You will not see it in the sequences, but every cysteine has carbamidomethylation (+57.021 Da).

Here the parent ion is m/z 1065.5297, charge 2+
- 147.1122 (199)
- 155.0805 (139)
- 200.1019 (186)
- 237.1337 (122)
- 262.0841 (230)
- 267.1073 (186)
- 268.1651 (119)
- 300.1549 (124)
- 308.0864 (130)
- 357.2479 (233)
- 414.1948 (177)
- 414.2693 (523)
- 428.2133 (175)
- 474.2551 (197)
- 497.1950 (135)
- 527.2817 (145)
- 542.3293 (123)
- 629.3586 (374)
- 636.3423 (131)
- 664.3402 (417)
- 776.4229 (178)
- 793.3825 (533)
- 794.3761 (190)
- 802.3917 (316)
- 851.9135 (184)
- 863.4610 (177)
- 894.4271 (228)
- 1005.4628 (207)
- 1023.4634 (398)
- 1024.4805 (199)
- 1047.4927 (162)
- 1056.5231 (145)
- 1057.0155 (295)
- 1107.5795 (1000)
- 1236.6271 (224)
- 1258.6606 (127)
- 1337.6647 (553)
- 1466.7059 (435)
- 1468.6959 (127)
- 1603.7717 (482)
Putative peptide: GAALDVHETEPFSFSQGPLK
Confidence in the match: near certain
Other candidates: n/a
Chemical formula: C96H144N24O31
Calculated mass: 2129.0429 Da
Precursor error: +0.9 ppm
Backbone bonds with an ion: 14 of 19
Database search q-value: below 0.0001
Order not shown by the fragments: G1-A3, L4-D5, P11-F12, P18-L19
Explained peaks: {"y1+": 147.1122, "internal GP": 155.0805, "b3+": 200.1019, "internal VH": 237.1337, "internal HE": 267.1073, "internal GPL": 268.1651, "internal ALD": 300.1549, "y3+": 357.2479, "y4+": 414.2693, "b5+": 428.2133, "internal HETE": 497.1950, "b6+": 527.2817, "y5+": 542.3293, "y6+": 629.3586, "a7+": 636.3423, "b7+": 664.3402, "y7+": 776.4229, "b8+": 793.3825, "y14++": 802.3917, "y15++": 851.9135, "y8+": 863.4610, "b9+": 894.4271, "b10-H2O+": 1005.4628, "b10+": 1023.4634, "parent-H2O++": 1056.5231, "parent-NH3++": 1057.0155, "y10+": 1107.5795, "y11+": 1236.6271, "y12+": 1337.6647, "y13+": 1466.7059, "y14+": 1603.7717}

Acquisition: Derived from Danio rerio. Experimental condition: material: whole brain homogenate. Proteins were digested with trypsin. Source instrument: Q Exactive.